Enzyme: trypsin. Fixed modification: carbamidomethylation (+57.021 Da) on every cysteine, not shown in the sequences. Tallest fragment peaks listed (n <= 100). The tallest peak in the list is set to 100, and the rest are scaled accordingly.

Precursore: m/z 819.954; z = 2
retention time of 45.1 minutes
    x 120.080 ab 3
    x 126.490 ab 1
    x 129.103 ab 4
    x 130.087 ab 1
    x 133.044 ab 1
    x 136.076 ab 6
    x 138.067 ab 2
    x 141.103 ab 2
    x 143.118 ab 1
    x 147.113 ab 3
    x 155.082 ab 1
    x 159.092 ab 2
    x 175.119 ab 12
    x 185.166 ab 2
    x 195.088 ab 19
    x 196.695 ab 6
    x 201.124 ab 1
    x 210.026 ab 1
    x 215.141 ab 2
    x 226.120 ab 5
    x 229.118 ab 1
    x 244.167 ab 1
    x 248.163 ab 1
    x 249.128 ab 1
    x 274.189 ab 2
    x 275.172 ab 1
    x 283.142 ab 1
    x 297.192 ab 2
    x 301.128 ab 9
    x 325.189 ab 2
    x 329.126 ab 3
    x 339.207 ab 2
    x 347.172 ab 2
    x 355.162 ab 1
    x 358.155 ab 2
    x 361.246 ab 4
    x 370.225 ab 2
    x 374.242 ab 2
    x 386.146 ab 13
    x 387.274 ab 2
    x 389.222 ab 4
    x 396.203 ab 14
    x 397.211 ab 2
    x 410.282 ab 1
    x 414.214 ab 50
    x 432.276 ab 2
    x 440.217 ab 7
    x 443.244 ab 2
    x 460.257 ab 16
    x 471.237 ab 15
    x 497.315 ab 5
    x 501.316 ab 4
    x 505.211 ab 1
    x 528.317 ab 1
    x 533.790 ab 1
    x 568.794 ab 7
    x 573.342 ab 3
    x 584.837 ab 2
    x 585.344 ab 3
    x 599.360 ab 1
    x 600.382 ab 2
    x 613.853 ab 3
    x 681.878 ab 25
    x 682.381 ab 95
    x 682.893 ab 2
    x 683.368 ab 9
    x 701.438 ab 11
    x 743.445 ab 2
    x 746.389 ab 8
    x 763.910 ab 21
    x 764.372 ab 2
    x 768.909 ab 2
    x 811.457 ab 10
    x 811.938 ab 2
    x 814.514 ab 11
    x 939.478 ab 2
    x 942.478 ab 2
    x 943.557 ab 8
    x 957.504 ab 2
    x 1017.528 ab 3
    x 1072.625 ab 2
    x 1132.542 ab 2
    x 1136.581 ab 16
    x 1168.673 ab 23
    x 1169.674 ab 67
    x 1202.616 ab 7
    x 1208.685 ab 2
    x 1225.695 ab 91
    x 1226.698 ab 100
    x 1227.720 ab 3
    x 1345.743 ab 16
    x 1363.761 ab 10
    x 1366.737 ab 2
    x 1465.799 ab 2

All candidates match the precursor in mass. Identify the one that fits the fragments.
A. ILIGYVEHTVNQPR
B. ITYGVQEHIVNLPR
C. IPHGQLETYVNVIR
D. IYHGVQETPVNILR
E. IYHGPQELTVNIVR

Which one? E, IYHGPQELTVNIVR. Compare the matched b and y ions: 1 for A, 2 for B, 4 for C, 7 for D and 15 for E.

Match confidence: almost certain
Marked peaks:
136.076 → Y immonium
175.119 → y1
274.189 → y2
283.142 → int(GPQ)
355.162 → int(PQE)
358.155 → int(YHG)
387.274 → y3
396.203 → b3-18
414.214 → b3
443.244 → a4
471.237 → b4
501.316 → y4
584.837 → y10^2+
600.382 → y5
681.878 → y12^2+
683.368 → b12^2+
701.438 → y6
814.514 → y7
943.557 → y8
1168.673 → y10
1208.685 → y11-17
1225.695 → y11
1226.698 → y11 isotope
1345.743 → y12-17